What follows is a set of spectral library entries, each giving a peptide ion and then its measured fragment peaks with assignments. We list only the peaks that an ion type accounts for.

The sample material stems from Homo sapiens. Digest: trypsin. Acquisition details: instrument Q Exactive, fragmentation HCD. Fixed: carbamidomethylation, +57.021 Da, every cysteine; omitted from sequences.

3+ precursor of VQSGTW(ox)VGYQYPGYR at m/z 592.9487
136.0759,95 [immonium Y]
155.0816,5 [int(PG)]
175.1190,22 [y1]
193.0973,18 [int(GY-CO)]
211.1083,8 [b2-NH3]
216.0984,7 [int(QS)]
221.0919,9 [int(GY)]
228.1343,15 [b2]
246.6320,17 [y4++]
274.1549,8 [int(W(ox)V-CO)]
292.1297,11 [int(YQ)]
302.1491,6 [int(W(ox)V)]
395.2035,14 [y3]
455.2260,10 [b5-H2O]
473.2341,5 [b5]
475.2294,26 [y4-NH3]
492.2571,100 [y4]
638.2958,7 [y5-NH3]
655.3201,59 [y5]
657.3022,14 [b6-H2O]
675.3108,18 [b6]
766.3549,15 [y6-NH3]
783.3779,52 [y6]
813.3893,6 [b8-H2O]
831.4010,7 [b8]
946.4434,18 [y7]
1003.4628,48 [y8]
1102.5284,9 [y9]
Match confidence: 90%